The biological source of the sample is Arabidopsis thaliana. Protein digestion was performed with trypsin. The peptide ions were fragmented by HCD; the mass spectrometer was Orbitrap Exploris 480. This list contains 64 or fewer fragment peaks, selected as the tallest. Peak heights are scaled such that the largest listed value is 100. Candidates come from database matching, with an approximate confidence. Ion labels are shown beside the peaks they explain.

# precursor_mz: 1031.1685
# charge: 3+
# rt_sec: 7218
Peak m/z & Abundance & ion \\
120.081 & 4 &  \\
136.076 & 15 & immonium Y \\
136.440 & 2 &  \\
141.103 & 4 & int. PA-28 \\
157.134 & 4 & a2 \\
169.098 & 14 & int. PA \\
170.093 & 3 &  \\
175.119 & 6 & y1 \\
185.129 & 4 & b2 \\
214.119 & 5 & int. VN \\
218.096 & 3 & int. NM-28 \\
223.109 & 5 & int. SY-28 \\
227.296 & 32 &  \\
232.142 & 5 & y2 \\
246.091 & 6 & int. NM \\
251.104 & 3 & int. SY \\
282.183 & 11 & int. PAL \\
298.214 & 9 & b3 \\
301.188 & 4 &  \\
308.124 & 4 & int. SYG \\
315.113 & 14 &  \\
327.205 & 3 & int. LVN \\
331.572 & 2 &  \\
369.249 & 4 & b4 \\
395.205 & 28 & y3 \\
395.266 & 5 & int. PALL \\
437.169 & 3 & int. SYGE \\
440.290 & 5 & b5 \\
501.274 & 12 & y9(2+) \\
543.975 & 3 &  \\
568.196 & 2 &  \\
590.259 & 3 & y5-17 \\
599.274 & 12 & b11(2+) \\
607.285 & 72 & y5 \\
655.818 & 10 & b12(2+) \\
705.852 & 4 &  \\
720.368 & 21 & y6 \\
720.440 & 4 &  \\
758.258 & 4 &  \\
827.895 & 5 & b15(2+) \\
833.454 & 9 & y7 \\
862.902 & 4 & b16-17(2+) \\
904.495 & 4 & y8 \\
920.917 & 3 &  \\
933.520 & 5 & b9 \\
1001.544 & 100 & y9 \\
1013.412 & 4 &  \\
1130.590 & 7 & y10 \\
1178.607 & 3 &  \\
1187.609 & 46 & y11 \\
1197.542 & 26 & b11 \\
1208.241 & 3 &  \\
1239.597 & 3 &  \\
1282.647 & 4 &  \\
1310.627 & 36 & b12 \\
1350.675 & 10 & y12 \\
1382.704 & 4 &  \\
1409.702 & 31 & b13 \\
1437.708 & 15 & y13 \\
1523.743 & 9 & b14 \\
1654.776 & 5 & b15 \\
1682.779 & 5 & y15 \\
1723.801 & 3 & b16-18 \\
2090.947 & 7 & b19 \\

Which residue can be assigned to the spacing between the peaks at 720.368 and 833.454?
A residue mass of 113.084, that of leucine or isoleucine (L/I), matches the observed gap of 113.086.

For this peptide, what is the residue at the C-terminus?
R (arginine).

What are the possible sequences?
ALIAALEHNC[Methylthio]DLVNMSYGEPALLPDYGR
Probability: 0.90

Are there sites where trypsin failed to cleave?
There are none.

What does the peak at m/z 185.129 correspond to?
m/z 185.129 corresponds to b2, i.e. the first 2 residues (AL), charge 1+.

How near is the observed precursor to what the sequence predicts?
The theoretical m/z is 1031.1610, which gives an error of +7.2 ppm.